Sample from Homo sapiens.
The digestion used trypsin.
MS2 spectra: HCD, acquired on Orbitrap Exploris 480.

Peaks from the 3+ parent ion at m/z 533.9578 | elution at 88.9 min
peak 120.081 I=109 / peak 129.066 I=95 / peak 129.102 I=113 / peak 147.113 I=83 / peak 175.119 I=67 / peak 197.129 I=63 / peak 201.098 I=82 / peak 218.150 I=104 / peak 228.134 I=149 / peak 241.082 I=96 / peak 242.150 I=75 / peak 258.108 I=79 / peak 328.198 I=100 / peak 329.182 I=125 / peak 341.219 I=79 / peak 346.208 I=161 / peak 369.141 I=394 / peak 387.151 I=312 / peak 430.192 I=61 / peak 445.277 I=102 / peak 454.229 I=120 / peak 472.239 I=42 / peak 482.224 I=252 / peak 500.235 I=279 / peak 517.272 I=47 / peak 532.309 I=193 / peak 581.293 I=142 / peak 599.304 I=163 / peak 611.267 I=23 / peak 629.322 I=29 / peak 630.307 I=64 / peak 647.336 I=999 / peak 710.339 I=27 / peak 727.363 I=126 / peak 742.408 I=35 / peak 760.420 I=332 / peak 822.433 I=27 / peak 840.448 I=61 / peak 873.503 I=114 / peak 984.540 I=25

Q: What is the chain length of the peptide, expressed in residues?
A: The peptide has 14 residues.

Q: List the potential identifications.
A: EEQIVQLLN(deam)SVQAK, 0.99

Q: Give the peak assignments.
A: 647.336 [y6+], 369.141 [b3-H2O+], 760.420 [y7+], 387.151 [b3+], 500.235 [b4+], 482.224 [b4-H2O+], 532.309 [y5+], 599.304 [b5+], 346.208 [y3+], 228.134 [VQ internal], 581.293 [b5-H2O+], 727.363 [b6+], 329.182 [y3-NH3+], 873.503 [y8+], 129.102 [y1-H2O+], 218.150 [y2+], 445.277 [y4+], 328.198 [y3-H2O+], 241.082 [b2-H2O+], 147.113 [y1+], 258.108 [EQ internal], 341.219 [QIV internal], 242.150 [QI internal], 630.307 [y6-NH3+], 430.192 [N(deam)SVQ internal], 840.448 [b7+], 472.239 [a4+], 742.408 [y7-H2O+], 629.322 [y6-H2O+], 822.433 [b7-H2O+], 710.339 [b6-NH3+], 984.540 [y9-NH3+]

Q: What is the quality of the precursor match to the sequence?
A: The expected m/z is 533.9578, making the error 0.0 ppm.

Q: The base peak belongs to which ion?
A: The peak at m/z 647.336 comes from y6+, that is, the last 6 residues (NSVQAK), charge 1+.